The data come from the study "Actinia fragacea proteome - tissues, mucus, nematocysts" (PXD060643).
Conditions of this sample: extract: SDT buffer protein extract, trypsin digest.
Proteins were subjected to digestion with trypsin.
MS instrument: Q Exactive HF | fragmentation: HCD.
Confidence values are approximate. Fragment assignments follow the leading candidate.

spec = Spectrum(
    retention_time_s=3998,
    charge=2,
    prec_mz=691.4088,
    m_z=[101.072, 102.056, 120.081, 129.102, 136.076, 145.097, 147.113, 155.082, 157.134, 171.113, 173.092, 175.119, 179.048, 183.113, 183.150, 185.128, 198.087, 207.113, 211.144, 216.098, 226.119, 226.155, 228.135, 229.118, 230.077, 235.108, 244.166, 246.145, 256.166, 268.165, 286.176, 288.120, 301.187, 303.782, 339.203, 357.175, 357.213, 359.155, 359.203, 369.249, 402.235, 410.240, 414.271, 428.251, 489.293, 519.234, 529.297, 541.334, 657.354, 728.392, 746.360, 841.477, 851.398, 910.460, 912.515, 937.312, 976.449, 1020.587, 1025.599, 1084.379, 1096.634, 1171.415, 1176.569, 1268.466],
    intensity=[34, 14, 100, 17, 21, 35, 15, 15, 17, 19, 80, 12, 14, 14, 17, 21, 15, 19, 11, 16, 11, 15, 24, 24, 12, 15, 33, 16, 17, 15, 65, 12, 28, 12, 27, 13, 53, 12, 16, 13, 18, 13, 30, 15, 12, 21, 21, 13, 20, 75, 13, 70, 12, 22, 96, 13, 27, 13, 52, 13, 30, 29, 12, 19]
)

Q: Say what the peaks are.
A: 147.113 [y1+] | 244.166 [y2+] | 301.187 [y3+] | 414.271 [y4+] | 529.297 [y5+] | 657.354 [y6+] | 728.392 [y7+] | 841.477 [y8+] | 912.515 [y9+] | 1025.599 [y10+] | 1096.634 [y11+] | 173.092 [b2+] | 286.176 [b3+] | 357.213 [b4+] | 541.334 [b6+] | 129.102 [y1-H2O+] | 226.155 [y2-H2O+] | 155.082 [b2-H2O+] | 268.165 [b3-H2O+] | 339.203 [b4-H2O+] | 145.097 [a2+] | 157.134 [AL-CO internal] | 171.113 [LG internal] | 185.128 [AL internal] | 229.118 [DL internal] | 256.166 [ALA internal] | 357.175 [QDL internal] | 369.249 [ALAL internal] | 101.072 [imm Q]

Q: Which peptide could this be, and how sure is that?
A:
1) TALALAIAQDLGPK - 99%

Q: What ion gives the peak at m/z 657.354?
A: The ion y6+ gives the peak at m/z 657.354; it corresponds to the last 6 residues (QDLGPK), charge 1+.

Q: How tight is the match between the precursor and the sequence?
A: +3.9 ppm, based on a calculated m/z of 691.4061.

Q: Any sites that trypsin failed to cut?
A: None were missed.

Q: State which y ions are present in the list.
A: y1, y2, y3, y4, y5, y6, y7, y8, y9, y10 and y11.